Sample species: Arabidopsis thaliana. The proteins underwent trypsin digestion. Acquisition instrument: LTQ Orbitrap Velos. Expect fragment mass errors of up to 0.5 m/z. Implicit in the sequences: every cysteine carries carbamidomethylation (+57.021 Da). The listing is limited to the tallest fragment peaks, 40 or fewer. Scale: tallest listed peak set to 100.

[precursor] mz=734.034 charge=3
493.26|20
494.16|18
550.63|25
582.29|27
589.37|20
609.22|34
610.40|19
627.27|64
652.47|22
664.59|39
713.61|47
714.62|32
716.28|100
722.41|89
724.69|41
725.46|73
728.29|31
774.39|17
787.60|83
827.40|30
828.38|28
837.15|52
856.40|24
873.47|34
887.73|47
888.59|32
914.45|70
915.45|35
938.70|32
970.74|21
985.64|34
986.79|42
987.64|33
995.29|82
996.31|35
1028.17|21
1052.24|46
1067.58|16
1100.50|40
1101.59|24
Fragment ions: 728.29 is y6 | 827.40 is y7 +V | 914.45 is y8 +S | 493.26 is y9^2+ +A | 1100.50 is y10 +D | 664.59 is y13^2+ +GGL | 837.15 is y16^2+ +VFV | 887.73 is y17^2+ +T | 995.29 is y19^2+ +NT | 1052.24 is y20^2+ +N | 774.39 is b7 | 873.47 is b8 +V | 970.74 is b19^2+ | 856.40 is b8-17 | 550.63 is y10^2+ or b11^2+ | 627.27 is y5 or b6 | 787.60 is y15^2+ or b16^2+ | 915.45 is y8 isotope | 1101.59 is y10 isotope
Peptide: PNNTTVFVGGLDASVTDDHLK
Probability correct: 0.99
Modifications: none
Elemental formula: C95H150N26O34
Calculated monoisotopic mass: 2199.0808 Da
Explained intensity: 50%
Cleavages seen: 12 of 20
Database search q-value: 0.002
Precursor neutral mass: 2199.080 Da
Specificity: one end was not made by the enzyme
Residues whose order the peaks leave open: N3-T4, V6-F7, G9-L11, T16-H19, L20-K21